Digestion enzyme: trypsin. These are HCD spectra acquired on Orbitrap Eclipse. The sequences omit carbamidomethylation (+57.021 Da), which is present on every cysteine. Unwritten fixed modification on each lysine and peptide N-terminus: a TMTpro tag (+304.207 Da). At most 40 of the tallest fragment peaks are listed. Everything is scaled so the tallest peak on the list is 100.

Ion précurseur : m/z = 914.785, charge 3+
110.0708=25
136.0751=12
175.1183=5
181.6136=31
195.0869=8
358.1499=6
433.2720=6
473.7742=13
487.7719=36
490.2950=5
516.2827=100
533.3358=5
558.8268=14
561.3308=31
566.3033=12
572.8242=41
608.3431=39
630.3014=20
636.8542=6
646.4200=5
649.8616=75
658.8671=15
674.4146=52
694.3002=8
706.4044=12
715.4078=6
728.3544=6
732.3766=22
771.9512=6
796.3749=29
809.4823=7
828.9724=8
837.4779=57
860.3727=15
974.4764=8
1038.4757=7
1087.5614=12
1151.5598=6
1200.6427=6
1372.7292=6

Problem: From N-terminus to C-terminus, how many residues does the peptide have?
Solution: Its length is 21 residues.

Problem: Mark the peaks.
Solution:
175.1183  y(1)
694.3002  y(5)
433.2720  b(1)
490.2950  b(2)
561.3308  b(3)
674.4146  b(4)
837.4779  b(5)
487.7719  b(6)++
516.2827  b(7)++
572.8242  b(8)++
608.3431  b(9)++
658.8671  b(10)++
715.4078  b(11)++
771.9512  b(12)++
828.9724  b(13)++
630.3014  y(5)-CH4SO
860.3727  y(7)-H3PO4
649.8616  b(10)-H2O++
706.4044  b(11)-H2O++
533.3358  a(3)
646.4200  a(4)
809.4823  a(5)
195.0869  internal HG
358.1499  internal YHG
110.0708  immonium H
136.0751  immonium Y

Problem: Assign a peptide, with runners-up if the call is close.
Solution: QGAIYHGLATLLNQPS(ph)PM(ox)M(ox)QR, confident

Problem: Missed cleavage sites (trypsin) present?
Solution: None.